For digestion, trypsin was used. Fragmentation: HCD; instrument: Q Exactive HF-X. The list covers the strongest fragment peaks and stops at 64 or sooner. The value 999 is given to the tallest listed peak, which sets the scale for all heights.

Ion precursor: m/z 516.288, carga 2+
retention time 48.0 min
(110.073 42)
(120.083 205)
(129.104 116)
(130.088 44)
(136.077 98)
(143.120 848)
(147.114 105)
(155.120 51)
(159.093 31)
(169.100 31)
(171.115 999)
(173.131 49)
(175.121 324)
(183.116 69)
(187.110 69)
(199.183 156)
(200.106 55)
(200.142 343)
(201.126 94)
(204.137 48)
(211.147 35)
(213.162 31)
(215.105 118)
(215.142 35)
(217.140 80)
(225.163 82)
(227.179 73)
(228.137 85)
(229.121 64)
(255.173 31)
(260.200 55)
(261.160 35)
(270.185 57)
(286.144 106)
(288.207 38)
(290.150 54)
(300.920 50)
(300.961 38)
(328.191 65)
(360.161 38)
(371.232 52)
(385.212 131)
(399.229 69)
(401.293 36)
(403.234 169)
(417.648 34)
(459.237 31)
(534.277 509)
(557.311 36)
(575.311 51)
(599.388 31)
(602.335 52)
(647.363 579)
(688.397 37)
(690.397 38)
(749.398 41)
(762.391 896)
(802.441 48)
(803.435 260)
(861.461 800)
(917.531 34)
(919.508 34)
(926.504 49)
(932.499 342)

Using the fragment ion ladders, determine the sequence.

Precursor m/z 516.288, charge 2+, neutral mass 1030.561 Da.

y series, C-terminal residue first, counted from water plus a proton (19.018):
y1 175.121: +156.103 = R
y2 290.150: +115.029 = D
y3 403.234: +113.084 = L/I
y4 534.277: +131.043 = M
y5 647.363: +113.086 = L/I
y6 762.391: +115.028 = D
y7 861.461: +99.070 = V
y8 932.499: +71.038 = A
The whole peptide (MH+) lies 99.07 above the last y ion, matching V

Take a proton (1.007) as the start and read the b series from the N-terminus:
b2 171.115: +170.108 = a gap that fits A + V, or G + L/I (order open)
b3 270.185: +99.070 = V
b4 385.212: +115.027 = D

For the matched peptide, VAVDIMIDR, the calculated mass is 1030.548 Da. The ladders do not distinguish L from I.

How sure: firm, 99%
Explained peaks: 143.120 (a2) | 171.115 (b2) | 175.121 (y1) | 187.110 (internal VD-28) | 201.126 (internal DI-28) | 215.105 (internal VD) | 229.121 (internal DI) | 270.185 (b3) | 286.144 (internal AVD) | 290.150 (y2) | 328.191 (internal VDI) | 360.161 (internal DIM) | 385.212 (b4) | 399.229 (internal AVDI) | 403.234 (y3) | 534.277 (y4) | 647.363 (y5) | 762.391 (y6) | 861.461 (y7) | 932.499 (y8)